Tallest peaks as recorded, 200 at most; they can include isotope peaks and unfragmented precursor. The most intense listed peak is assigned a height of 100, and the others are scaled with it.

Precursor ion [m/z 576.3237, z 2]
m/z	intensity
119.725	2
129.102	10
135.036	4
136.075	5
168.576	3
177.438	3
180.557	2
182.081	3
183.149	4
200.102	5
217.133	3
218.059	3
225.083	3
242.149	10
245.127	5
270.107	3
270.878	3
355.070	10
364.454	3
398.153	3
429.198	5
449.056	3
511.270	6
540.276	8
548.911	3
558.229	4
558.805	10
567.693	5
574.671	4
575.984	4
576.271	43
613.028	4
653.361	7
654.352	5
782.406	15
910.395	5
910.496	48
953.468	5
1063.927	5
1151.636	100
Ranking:
1) LQKEITTRY (confidence 99%)
Monoisotopic mass: 1150.6346 Da
Matched intensity: 54%
Backbone bonds with an ion: 5 of 8
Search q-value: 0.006
Peak annotations: 136.08 = imm Y | 182.08 = y1 | 242.15 = b2 | 511.27 = y8-NH3²⁺ | 540.28 = y4 | 653.36 = y5 | 782.41 = y6 | 910.50 = y7 | 1151.64 = precursor

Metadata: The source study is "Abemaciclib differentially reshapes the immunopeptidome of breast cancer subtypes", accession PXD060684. The sample was taken from Homo sapiens. Experimental condition: strain: CAMA-1; material: cell line; health: breast adenocarcinoma (HR+); treatment: abemaciclib. The peptides were analyzed without enzymatic digestion. The instrument was LTQ FT.